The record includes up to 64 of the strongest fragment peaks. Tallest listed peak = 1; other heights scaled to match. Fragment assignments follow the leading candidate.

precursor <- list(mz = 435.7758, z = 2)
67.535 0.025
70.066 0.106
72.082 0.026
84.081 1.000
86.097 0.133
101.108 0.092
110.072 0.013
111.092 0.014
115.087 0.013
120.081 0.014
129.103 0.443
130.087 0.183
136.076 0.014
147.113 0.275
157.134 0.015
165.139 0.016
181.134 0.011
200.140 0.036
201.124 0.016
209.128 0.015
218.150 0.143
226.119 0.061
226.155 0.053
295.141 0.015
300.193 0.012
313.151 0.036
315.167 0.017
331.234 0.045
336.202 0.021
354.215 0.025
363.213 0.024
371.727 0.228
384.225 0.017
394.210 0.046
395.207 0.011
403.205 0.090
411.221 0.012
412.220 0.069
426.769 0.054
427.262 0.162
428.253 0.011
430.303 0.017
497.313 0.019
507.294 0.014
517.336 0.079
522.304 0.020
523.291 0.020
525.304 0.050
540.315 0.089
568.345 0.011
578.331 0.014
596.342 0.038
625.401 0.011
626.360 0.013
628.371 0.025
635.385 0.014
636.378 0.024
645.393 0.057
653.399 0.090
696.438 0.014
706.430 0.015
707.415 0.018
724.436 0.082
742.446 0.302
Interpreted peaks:
y1 +K: 147.113
y2 +A: 218.150
y3 +L: 331.234
y4 +V: 430.303
y5 +S: 517.336
y6 +Q: 645.393
y7 +P: 742.446
y7^2+: 371.727
b2 +KP: 226.155
b3 +Q: 354.215
b5 +SV: 540.315
b6 +L: 653.399
b7 +A: 724.436
y1-H2O: 129.103
y1-NH3: 130.087
y2-H2O: 200.140
y2-NH3: 201.124
y6-NH3: 628.371
y7-NH3^2+: 363.213
b2-NH3: 209.128
b3-H2O: 336.202
b5-H2O: 522.304
b5-NH3: 523.291
b6-H2O: 635.385
b6-NH3: 636.378
b7-H2O: 706.430
b7-NH3: 707.415
a1: 101.108
a6: 625.401
a7: 696.438
parent-H2O^2+: 426.769
parent-NH3^2+: 427.262
int PQ: 226.119
int PQS-H2O: 295.141
int SVL: 300.193
int PQS: 313.151
int QSV: 315.167
int PQSV: 412.220
int QSVL: 428.253
int PQSVL: 525.304
int PQSVLA: 596.342
imm P: 70.066
imm V: 72.082
imm K-NH3: 84.081
imm L/I: 86.097
Proposed peptides:
#1 KPQSVLAK (confidence 99%)
Formula: C39H71N11O11 | Theoretical neutral mass: 869.5335 Da | Matched intensity: 92% | Backbone bonds with an ion: 7 of 7 | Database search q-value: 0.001 | Measured neutral mass: 869.537 Da

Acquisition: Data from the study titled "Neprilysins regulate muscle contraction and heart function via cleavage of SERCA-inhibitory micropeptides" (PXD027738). The analysed material came from Drosophila melanogaster. The study asks how the Drosophila endopeptidase Neprilysin 4 (Nep4) regulates SERCA-inhibitory Sarcolamban micropeptides, and through them muscle contraction and heart function. In this dataset, anti-GFP pull-downs from third instar larvae expressing GFP-tagged Nep4 in muscle were run to find interaction partners. Label-free quantification was planned against GFP-only control genotypes. Recorded for this sample: material: third instar larvae; genotype: mef2-Gal4 > UAS-Nep4A::roGFP (muscle overexpression of GFP-tagged Nep4); treatment: bait: Nep4A::roGFP; extract: anti-GFP pull-down, on-bead tryptic digest. Enzymatic digestion was performed using trypsin. Spectra were acquired on Q Exactive.